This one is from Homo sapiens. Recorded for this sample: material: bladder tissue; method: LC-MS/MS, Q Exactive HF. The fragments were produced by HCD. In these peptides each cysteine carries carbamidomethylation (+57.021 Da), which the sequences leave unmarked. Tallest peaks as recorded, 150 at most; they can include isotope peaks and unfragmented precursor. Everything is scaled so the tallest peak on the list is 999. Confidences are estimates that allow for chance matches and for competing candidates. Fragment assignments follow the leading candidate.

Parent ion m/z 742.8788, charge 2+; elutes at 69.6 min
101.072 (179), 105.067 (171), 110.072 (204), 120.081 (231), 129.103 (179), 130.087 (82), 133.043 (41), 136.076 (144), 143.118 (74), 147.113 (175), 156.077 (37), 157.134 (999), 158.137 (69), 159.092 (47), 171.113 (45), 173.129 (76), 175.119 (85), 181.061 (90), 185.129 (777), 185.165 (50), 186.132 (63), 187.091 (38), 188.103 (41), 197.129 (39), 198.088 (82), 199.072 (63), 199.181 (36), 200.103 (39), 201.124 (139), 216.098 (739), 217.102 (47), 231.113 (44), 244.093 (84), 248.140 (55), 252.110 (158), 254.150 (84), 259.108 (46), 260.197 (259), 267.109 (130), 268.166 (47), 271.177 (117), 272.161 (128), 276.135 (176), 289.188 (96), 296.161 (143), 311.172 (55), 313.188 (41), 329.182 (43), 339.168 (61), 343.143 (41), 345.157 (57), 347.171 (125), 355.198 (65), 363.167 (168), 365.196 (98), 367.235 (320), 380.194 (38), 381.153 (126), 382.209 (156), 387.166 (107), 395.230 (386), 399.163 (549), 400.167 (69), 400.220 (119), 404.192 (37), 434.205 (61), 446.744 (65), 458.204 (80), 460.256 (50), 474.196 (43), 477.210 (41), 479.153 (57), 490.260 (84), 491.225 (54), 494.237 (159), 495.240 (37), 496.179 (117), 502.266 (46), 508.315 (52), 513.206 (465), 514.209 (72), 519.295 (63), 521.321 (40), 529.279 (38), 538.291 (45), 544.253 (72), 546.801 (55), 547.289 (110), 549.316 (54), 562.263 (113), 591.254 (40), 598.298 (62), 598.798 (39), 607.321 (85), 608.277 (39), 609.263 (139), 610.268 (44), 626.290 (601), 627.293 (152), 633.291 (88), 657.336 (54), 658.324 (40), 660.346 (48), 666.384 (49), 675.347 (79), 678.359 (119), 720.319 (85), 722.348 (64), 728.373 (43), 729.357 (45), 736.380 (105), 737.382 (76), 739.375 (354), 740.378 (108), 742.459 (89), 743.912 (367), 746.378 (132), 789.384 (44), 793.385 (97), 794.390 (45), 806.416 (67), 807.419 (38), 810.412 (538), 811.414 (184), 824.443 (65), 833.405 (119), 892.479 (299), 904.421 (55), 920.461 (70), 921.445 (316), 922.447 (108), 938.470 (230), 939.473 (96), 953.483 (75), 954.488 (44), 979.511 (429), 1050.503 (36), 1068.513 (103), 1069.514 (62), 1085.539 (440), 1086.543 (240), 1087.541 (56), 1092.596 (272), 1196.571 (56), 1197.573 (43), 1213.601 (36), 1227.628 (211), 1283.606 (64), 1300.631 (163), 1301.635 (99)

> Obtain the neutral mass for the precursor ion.
Neutral mass = 2 × (m/z − 1.00728) = 1483.743 Da.

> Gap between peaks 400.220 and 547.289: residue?
The residue matching the gap of 147.069 is phenylalanine (F), residue mass 147.068.

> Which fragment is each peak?
399.163 [y3 +HEN] | 513.206 [y4 +N] | 626.290 [y5 +L] | 739.375 [y6 +I] | 810.412 [y7 +A] | 938.470 [y8 +Q] | 1085.539 [y9 +F] | 1213.601 [y10 +Q] | 1300.631 [y11 +S] | 185.129 [b2 +AL] | 272.161 [b3 +S] | 400.220 [b4 +Q] | 547.289 [b5 +F] | 675.347 [b6 +Q] | 746.378 [b7 +A] | 244.093 [y2-H2O] | 381.153 [y3-H2O] | 496.179 [y4-NH3] | 608.277 [y5-H2O] | 609.263 [y5-NH3] | 722.348 [y6-NH3] | 793.385 [y7-NH3] | 920.461 [y8-H2O] | 921.445 [y8-NH3] | 1068.513 [y9-NH3] | 1196.571 [y10-NH3] | 598.298 [y10-H2O(2+)] | 1283.606 [y11-NH3] | 254.150 [b3-H2O] | 382.209 [b4-H2O] | 529.279 [b5-H2O] | 657.336 [b6-H2O] | 658.324 [b6-NH3] | 728.373 [b7-H2O] | 729.357 [b7-NH3] | 157.134 [a2] | 519.295 [a5] | 173.129 [int LS-CO] | 188.103 [int SQ-CO] | 198.088 [int SQ-H2O] | 200.103 [int QA] | 201.124 [int LS] | 216.098 [int SQ] | 248.140 [int QF-CO] | 252.110 [int NH] | 267.109 [int HE] | 276.135 [int QF] | 311.172 [int LSQ-H2O] | 313.188 [int QAI] | 329.182 [int LSQ] | 345.157 [int SQF-H2O] | 347.171 [int FQA] | 363.167 [int SQF] | 365.196 [int LNH] | 404.192 [int QFQ] | 460.256 [int FQAI] | 491.225 [int SQFQ] | 494.237 [int LNHE] | 101.072 [immonium Q] | 110.072 [immonium H] | 120.081 [immonium F] | 158.137 [a2 isotope] | 186.132 [b2 isotope] | 217.102 [int SQ isotope] | 400.167 [y3 isotope] | 495.240 [int LNHE isotope] | 514.209 [y4 isotope] | 598.798 [y10-H2O(2+) isotope] | 610.268 [y5-NH3 isotope] | 627.293 [y5 isotope] | 740.378 [y6 isotope] | 794.390 [y7-NH3 isotope] | 811.414 [y7 isotope] | 922.447 [y8-NH3 isotope] | 939.473 [y8 isotope] | 1069.514 [y9-NH3 isotope] | 1086.543 [y9 isotope] | 1087.541 [y9 2nd isotope] | 1197.573 [y10-NH3 isotope] | 1301.635 [y11 isotope]

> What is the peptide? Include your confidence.
ALSQFQAILNHEN (99%)